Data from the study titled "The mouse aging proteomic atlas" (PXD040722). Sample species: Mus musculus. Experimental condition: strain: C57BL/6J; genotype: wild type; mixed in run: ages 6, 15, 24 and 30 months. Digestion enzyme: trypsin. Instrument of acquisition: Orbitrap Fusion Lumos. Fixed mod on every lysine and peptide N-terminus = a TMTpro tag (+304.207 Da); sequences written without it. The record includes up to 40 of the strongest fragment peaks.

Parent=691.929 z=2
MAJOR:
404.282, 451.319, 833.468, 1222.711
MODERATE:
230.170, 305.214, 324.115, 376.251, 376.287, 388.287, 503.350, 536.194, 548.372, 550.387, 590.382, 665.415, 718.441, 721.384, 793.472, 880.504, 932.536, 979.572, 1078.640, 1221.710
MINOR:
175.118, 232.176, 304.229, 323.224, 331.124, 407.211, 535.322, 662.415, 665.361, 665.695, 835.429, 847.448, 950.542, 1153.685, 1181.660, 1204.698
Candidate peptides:
1. VVSQDVK | 0.99
Monoisotopic mass: 1381.8426 Da; Share of listed intensity explained: 62%; Bonds covered: 6 of 6; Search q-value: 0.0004; Precursor neutral mass: 1381.843 Da; Order not shown by the fragments: none
Assignments: b1 (404.282), y1 (451.319), b5 (833.468), y2 (550.387), whole tag (305.214), a1 (376.287), b2 (503.350), y5 (880.504), y6 (979.572), b6 (932.536), y3 (665.415), b3 (590.382), b4 (718.441), y4 (793.472), internal SQD (331.124)